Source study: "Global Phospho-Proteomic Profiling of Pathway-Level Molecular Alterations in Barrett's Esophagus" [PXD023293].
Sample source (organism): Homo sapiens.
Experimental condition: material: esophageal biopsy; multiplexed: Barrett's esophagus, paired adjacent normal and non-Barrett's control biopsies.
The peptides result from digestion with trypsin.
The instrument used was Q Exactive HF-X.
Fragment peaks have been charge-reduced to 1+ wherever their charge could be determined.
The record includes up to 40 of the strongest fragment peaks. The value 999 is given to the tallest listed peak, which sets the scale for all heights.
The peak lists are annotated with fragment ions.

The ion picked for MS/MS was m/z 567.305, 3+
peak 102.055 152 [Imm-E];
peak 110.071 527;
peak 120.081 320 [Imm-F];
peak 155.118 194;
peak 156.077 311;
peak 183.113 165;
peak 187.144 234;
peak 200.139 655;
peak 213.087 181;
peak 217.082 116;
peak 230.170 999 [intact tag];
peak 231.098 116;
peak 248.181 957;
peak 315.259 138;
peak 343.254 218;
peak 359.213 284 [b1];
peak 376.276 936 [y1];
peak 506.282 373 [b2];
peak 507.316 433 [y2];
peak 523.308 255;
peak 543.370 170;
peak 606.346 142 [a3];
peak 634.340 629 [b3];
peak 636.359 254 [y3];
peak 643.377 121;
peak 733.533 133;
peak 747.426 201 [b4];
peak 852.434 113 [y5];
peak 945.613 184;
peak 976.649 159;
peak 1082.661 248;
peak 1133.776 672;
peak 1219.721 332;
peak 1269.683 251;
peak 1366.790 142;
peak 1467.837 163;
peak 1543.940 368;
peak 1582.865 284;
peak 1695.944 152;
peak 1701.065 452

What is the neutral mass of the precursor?
1698.893 Da. Working: subtract the proton mass 1.00728 from the m/z, then multiply by 3.

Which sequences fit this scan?
[+229.1629]-EFQLTSEEMK[+229.1629]
Confidence in the match: 99%

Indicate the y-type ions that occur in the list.
y1, y2, y3 and y5.